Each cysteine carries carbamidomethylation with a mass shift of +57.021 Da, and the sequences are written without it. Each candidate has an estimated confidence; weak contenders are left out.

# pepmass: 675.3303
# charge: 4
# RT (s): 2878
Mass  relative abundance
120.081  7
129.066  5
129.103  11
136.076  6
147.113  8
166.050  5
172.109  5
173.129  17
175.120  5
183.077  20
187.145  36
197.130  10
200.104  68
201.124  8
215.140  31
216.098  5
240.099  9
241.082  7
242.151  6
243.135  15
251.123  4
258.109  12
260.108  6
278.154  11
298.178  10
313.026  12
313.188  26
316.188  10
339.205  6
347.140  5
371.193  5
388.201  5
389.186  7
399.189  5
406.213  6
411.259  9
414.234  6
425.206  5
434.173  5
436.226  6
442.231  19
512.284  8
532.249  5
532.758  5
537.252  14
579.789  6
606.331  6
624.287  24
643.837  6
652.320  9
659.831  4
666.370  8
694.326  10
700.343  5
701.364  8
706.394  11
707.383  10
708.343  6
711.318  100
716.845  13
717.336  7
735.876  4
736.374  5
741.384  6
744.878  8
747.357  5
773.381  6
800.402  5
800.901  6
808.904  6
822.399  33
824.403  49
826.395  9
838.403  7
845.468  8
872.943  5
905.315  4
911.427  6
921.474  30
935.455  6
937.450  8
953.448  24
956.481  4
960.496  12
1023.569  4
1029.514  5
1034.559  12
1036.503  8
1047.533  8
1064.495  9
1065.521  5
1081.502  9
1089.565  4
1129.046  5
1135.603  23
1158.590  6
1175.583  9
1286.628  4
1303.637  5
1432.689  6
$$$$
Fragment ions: y(1) (147.11) | y(2) (278.15) | y(3) (406.21) | y(4) (537.25) | y(5) (624.29) | y(6) (711.32) | y(7) (824.40) | y(8) (953.45) | y(9) (1081.50) | b(2) (200.10) | b(3) (313.19) | b(4) (442.23) | b(12)^2 (701.36) | b(13)^2 (744.88) | b(14)^2 (808.90) | b(15)^2 (872.94) | b(16)^2 (937.45) | y(1)-18 (129.10) | y(3)-18 (388.20) | y(3)-17 (389.19) | y(9)-18^2 (532.25) | b(2)-17 (183.08) | b(4)-17 (425.21) | b(13)-18^2 (735.88) | a(2) (172.11) | a(4) (414.23) | internal-IS-28 (173.13) | internal-IS (201.12) | internal-LE-28 (215.14) | internal-SQ (216.10) | internal-QE-18 (240.10) | internal-QL (242.15) | internal-LE (243.14) | internal-QE (258.11) | internal-MQ (260.11) | internal-PLQ (339.21) | internal-SMQ (347.14) | internal-QLE (371.19) | internal-SSMQ (434.17) | b(13)-18^2+i (736.37)
Top candidate: AQLEPLQQHLQDSQQEISSMQMK as its M+1 isotope (fairly high, 85%); or other (very low, 15%)
Modified residues: none
Intensity explained: 54%
Backbone bonds with an ion: 14 of 22
From protein: Epidermal growth factor receptor substrate 15 (EPS15, P42566)
Organism: Homo sapiens
Residues whose order the peaks leave open: A1-Q2, P5-D12

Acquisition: The analysed material came from Homo sapiens. Proteolytic enzyme: trypsin. Fragmentation was done with HCD.